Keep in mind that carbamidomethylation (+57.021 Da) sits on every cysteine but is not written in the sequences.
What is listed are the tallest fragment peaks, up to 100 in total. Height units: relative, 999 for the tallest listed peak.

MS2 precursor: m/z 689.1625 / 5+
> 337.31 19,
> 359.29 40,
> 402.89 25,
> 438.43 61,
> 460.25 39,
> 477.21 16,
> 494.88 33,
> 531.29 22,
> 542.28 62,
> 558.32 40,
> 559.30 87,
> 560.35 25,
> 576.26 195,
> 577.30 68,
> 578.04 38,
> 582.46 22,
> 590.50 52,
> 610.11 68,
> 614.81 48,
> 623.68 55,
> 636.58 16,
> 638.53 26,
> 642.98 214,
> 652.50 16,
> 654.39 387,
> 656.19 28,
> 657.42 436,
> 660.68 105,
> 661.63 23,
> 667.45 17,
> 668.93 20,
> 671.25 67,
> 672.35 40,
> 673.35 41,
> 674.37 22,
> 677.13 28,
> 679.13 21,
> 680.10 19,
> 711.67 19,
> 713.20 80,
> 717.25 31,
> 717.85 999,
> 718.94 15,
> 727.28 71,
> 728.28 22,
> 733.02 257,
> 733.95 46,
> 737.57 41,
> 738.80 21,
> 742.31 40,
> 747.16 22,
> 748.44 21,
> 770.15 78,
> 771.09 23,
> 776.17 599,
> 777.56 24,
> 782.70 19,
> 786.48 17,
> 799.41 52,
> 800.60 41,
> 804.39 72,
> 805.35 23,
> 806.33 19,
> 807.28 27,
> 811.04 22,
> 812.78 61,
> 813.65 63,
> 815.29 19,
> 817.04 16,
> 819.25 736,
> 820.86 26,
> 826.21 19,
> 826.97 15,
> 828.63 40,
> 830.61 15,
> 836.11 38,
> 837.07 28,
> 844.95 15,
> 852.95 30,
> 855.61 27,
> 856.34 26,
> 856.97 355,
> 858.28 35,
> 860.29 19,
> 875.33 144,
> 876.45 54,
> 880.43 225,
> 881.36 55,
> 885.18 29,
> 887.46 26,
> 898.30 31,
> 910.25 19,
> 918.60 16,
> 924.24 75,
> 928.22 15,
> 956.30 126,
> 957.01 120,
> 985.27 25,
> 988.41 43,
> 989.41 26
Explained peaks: y3 (359.29), y18(3+) (657.42), y20(3+) (733.02), y21(3+) (776.17), y24(3+) (880.43), y26(3+) (956.30), b5 (576.26), b6 (673.35), b7 (804.39), b8 (875.33), b9 (988.41), b5-17 or b10(2+) (559.30), b5+i (577.30), b6+i (674.37), b7+i (805.35), b8+i (876.45), b9+i (989.41)
Interpretation: QGQYVPMAIEEQVTVIYAGVKGHLDKIDPSR
Chance of being right: 99%
Modifications: none; Chemical formula: C153H245N41O47S; Monoisotopic mass: 3440.7762 Da; Explained intensity: 31%; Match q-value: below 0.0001; Neutral mass: 3440.776 Da; Order taken from the database: Q1-V5, Q12-V13, T14-D28, P29-R31

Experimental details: The sample under study is from Magallana gigas. Sample details: material: gill mitochondria; extract: phosphoprotein-enriched mitochondrial proteins. Protein cleavage by trypsin. Fragment masses are of low resolution, good to about 0.5 m/z.